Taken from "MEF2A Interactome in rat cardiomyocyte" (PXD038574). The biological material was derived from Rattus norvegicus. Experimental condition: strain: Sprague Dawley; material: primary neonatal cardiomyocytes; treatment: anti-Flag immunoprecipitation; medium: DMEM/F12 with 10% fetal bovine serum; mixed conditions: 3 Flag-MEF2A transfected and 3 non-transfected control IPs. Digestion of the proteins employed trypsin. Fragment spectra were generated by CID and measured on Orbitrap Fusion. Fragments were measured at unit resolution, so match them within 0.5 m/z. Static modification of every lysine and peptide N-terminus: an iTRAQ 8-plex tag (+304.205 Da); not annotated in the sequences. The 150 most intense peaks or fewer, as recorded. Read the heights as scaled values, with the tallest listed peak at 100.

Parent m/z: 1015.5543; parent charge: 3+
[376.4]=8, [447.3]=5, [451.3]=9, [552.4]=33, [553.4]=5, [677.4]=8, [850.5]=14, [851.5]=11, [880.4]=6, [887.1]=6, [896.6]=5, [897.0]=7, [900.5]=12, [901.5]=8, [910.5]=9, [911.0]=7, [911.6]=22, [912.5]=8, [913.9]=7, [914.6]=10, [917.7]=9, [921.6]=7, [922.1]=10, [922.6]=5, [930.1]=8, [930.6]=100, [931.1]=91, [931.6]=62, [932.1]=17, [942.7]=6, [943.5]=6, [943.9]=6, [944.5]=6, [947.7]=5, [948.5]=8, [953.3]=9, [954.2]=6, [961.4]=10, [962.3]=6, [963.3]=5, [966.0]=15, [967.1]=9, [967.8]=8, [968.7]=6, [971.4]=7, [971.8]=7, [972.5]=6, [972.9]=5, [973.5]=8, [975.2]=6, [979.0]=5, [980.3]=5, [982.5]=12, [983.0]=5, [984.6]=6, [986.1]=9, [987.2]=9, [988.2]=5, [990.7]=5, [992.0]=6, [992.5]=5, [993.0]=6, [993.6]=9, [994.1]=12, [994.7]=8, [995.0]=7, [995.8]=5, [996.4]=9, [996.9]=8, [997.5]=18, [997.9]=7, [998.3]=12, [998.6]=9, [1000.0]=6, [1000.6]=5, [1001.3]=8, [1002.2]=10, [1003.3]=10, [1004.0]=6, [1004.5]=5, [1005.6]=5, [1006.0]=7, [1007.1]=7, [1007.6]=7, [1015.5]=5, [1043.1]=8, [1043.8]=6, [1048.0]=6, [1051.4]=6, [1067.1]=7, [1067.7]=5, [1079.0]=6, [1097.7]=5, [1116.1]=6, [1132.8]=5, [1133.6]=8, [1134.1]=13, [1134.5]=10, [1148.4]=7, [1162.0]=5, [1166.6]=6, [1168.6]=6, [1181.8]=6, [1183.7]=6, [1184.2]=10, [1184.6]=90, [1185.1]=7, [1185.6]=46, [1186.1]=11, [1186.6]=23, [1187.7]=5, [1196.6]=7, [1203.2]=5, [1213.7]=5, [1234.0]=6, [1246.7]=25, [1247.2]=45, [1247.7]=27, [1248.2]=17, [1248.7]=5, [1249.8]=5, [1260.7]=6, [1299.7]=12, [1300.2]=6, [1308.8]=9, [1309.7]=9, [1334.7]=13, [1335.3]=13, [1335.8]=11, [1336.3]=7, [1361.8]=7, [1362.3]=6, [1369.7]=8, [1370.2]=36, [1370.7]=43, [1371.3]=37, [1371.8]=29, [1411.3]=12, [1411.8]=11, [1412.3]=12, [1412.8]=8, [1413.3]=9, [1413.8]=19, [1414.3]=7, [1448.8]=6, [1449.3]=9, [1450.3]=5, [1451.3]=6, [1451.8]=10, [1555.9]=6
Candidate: AATESFASDPILYRPVAVALDTK isolated at M+1
ID confidence: probable, 85%
Calculated monoisotopic mass: 3042.6851 Da
Explained intensity: 20%
Cleavages seen: 8 of 22
Neutral mass: 3043.641 Da (M+1 peak)
Residues the ladder does not order: T3-E4, S5-F6, S8-D9, P10-D21
Matched peaks:
| m/z | ion |
|---|---|
| 376.4 | b1 |
| 447.3 | b2 |
| 451.3 | y1 |
| 552.4 | y2 |
| 553.4 | y2 isotope |
| 677.4 | b4 |
| 911.6 | b6 |
| 912.5 | b6 isotope |
| 930.6 | y14 2+ |
| 982.5 | b7 |
| 1184.2 | y19 2+ |
| 1184.6 | b9 |
| 1246.7 | b21 2+ |
| 1334.7 | y22 2+ |